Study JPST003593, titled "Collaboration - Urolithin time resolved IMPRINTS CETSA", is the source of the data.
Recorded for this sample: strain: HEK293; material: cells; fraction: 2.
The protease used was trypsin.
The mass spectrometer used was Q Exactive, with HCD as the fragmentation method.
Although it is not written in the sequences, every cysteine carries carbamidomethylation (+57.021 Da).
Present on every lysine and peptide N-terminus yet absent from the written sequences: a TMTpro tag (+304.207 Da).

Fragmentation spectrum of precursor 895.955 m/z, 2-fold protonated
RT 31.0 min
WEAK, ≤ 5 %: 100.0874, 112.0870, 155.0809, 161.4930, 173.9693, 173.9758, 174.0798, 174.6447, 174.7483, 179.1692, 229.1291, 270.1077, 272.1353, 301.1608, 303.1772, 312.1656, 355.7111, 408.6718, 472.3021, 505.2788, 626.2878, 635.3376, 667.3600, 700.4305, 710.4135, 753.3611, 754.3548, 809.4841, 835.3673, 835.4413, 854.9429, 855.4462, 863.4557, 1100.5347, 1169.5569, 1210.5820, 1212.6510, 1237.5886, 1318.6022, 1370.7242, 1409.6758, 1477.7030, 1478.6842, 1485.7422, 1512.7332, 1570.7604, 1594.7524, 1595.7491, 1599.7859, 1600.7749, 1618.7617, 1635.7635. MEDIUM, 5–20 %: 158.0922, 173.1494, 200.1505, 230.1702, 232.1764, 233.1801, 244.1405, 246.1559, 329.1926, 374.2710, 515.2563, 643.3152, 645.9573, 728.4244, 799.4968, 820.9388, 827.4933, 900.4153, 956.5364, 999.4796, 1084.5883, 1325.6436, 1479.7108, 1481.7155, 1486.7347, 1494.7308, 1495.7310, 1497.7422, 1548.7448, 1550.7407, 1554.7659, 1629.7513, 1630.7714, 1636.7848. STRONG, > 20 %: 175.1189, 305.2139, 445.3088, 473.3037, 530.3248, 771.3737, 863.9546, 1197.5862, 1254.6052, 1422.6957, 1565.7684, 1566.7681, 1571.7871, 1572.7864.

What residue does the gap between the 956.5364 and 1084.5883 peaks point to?
For a gap of 128.0519, the match is glutamine (Q), with residue mass 128.0586.

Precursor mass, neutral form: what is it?
M = (m/z − 1.00728) × 2 = 1789.895 Da.

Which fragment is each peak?
y(1) +R 175.1189, y(2) +A 246.1559, y(7) 835.3673, y(12) 1318.6022, b(2) +PA 473.3037, b(3) +G 530.3248, b(5) +PT 728.4244, b(6) +V 827.4933, b(7) +E 956.5364, b(8) +Q 1084.5883, b(9) +Q 1212.6510, y(1)-17 158.0922, y(2)-17 229.1291, y(3)-64 329.1926, y(5)-64 515.2563, y(6)-64 643.3152, y(7)-64 771.3737, y(8)-64 900.4153, y(9)-64 999.4796, y(10)-64 1100.5347, y(11)-64 1197.5862, y(12)-64 1254.6052, y(13)-64 1325.6436, b(5)-18 710.4135, b(6)-18 809.4841, a(1) 374.2710, a(2) 445.3088, a(5) 700.4305, a(6) 799.4968, precursor-64^2+ 863.9546, immonium R-17 112.0870, intact tag 305.2139

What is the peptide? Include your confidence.
PAGPTVEQQGEM[+15.9949]AR
Estimated probability: 99%